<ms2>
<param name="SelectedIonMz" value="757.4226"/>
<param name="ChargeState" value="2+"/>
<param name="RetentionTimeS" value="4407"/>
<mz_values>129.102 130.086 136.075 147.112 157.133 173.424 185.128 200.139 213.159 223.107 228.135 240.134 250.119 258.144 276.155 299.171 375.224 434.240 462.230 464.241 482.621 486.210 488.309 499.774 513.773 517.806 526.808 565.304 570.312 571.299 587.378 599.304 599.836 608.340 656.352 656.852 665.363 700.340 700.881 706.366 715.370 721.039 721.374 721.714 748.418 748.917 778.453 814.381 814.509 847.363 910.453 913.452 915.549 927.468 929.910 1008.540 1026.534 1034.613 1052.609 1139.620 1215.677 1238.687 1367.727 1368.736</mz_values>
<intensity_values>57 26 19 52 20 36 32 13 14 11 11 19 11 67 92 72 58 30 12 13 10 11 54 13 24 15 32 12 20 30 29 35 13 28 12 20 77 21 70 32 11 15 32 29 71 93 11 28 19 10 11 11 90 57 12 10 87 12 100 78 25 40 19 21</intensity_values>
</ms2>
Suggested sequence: IANYHTNIVLVEK 0.99
Modifications: none
Molecular formula: C69H112N18O20
Theoretical neutral mass: 1512.8300 Da
Error: +0.4 ppm
Share of listed intensity explained: 84%
Backbone bonds with an ion: 12 of 12
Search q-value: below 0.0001
Protein match: UPF0597 protein ABID13_002835 (ABID13_002835, A0A3E2VS49)
Species: Enterocloster citroniae
Measured neutral mass: 1512.831 Da
Order taken from the database: none
Marked peaks: 129.102 (y1-H2O+); 130.086 (y1-NH3+); 136.075 (immonium Y); 147.112 (y1+); 157.133 (a2+); 185.128 (b2+); 200.139 (internal NI-CO); 213.159 (internal IV); 228.135 (internal NI); 258.144 (y2-H2O+); 276.155 (y2+); 299.171 (b3+); 375.224 (y3+); 434.240 (a4+); 462.230 (b4+); 464.241 (b8++); 486.210 (internal ANYH); 488.309 (y4+); 513.773 (b9++); 517.806 (y9-H2O++); 526.808 (y9++); 570.312 (b10++); 587.378 (y5+); 599.836 (y10-NH3++); 608.340 (y10++); 656.352 (y11-H2O++); 656.852 (y11-NH3++); 665.363 (y11++); 700.340 (b6+); 700.881 (y12++); 748.418 (prec-H2O++); 748.917 (prec-NH3++); 814.381 (b7+); 814.509 (y7+); 910.453 (b8-NH3+); 915.549 (y8+); 927.468 (b8+); 1008.540 (b9-H2O+); 1026.534 (b9+); 1034.613 (y9-H2O+); 1052.609 (y9+); 1139.620 (b10+); 1215.677 (y10+); 1238.687 (b11+); 1367.727 (b12+); 1368.736 (b12+ iso1)

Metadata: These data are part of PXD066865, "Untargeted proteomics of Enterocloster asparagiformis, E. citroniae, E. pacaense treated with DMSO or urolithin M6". Experimental condition: material: cell lysate; treatment: vehicle (DMSO); time: 4 h. Proteins were subjected to digestion with trypsin. The instrument in this experiment was Orbitrap Fusion.